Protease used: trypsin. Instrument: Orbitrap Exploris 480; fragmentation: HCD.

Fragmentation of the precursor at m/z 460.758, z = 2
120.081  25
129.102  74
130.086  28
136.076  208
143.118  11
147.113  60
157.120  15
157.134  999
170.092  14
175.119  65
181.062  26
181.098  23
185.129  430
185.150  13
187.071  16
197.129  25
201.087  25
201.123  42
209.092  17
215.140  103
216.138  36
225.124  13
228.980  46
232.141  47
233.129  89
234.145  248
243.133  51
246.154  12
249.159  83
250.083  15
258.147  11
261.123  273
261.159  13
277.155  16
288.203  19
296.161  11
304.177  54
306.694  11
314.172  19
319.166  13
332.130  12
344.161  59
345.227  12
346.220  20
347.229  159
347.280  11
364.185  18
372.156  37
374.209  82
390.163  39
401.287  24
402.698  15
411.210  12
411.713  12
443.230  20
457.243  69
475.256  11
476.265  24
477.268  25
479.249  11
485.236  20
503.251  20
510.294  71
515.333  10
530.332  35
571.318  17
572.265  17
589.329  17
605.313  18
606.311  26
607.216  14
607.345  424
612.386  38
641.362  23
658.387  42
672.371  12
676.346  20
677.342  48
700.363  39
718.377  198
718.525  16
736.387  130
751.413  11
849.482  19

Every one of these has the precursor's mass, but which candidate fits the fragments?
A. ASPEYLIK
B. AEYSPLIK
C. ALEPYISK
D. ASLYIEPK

C

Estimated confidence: high
Ion assignments:
147.113: y1 +K
234.145: y2 +S
347.229: y3 +I
510.294: y4 +Y
607.345: y5 +P
304.177: y5(2+)
736.387: y6 +E
849.482: y7 +L
185.129: b2 +AL
314.172: b3 +E
129.102: y1-H2O
130.086: y1-NH3
216.138: y2-H2O
589.329: y5-H2O
718.377: y6-H2O
296.161: b3-H2O
157.134: a2
201.123: int(IS)
215.140: int(LE-CO)
225.124: int(LE-H2O)
233.129: int(PY-CO)
243.133: int(LE)
249.159: int(YI-CO)
261.123: int(PY)
277.155: int(YI)
364.185: int(YIS)
372.156: int(EPY-H2O)
374.209: int(PYI)
390.163: int(EPY)
503.251: int(LEPY)
136.076: Imm-Y